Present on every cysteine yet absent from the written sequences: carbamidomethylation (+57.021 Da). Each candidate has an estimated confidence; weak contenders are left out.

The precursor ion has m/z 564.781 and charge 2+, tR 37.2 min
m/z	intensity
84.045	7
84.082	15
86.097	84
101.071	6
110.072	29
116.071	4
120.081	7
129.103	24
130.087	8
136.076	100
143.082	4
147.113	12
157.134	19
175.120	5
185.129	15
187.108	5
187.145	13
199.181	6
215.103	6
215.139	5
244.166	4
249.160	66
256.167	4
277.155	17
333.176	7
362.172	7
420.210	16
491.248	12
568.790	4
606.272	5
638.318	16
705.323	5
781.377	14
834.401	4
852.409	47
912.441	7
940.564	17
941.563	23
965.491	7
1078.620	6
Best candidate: YLAE[Methyl]FASGEK, 90%
Intensity explained: 78%; Cleavages seen: 8 of 9; Protein's organism: Gibberella zeae
Ion assignments:
147.113,y1 +K
333.176,y3 +GE
420.210,y4 +S
781.377,y7 +E[Methyl]FA
852.409,y8 +A
965.491,y9 +L
277.155,b2 +YL
491.248,b4 +AE[Methyl]
638.318,b5 +F
129.103,y1-H2O
130.087,y1-NH3
834.401,y8-H2O
249.160,a2
157.134,int. LA-CO
185.129,int. LA
187.108,int. AE[Methyl]-CO
215.103,int. AE[Methyl]
362.172,int. AE[Methyl]F
84.045,immonium E-H2O
84.082,immonium K-NH3
86.097,immonium L/I
120.081,immonium F
136.076,immonium Y

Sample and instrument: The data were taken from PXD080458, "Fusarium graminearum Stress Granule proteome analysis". The sample was obtained from Fusarium graminearum. The sample: extract: stress granule-enriched fraction. Proteins were subjected to digestion with trypsin. Mass spectrometer: Q Exactive.